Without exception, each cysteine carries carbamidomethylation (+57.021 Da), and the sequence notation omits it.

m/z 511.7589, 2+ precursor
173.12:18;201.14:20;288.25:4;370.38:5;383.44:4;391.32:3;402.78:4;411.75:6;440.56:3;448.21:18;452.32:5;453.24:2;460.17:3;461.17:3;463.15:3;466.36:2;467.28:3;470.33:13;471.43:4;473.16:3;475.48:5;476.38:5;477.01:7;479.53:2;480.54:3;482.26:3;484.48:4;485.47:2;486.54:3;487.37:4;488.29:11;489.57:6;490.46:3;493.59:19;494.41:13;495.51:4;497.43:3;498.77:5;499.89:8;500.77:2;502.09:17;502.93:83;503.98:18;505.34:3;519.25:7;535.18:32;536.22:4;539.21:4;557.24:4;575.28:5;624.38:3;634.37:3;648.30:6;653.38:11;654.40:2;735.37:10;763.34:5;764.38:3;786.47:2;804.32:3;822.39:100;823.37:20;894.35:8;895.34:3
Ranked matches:
* TVSSLSGSER, high
Modifications: none
Formula: C40H71N13O18
Share of listed intensity explained: 61%
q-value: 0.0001
Protein: Vitellogenin (A0A8W8LNZ3)
Taxon: Magallana gigas
Neutral mass: 1021.503 Da
Annotated peaks:
173.12 → a2
201.14 → b2
288.25 → b3
391.32 → y3
448.21 → y4
470.33 → b5-18
471.43 → b5-18+i
488.29 → b5
502.93 → parent-18(2+)
535.18 → y5
536.22 → y5+i
557.24 → b6-18
575.28 → b6
648.30 → y6
735.37 → y7
804.32 → y8-18
822.39 → y8
823.37 → y8+i

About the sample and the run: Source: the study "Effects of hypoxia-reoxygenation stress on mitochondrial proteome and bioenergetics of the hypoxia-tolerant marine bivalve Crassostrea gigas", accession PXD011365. Source species: Magallana gigas. Experimental condition: material: gill mitochondria; extract: phosphoprotein-enriched mitochondrial proteins. Peptides were produced with trypsin as the protease. Expect fragment mass errors of up to 0.5 m/z.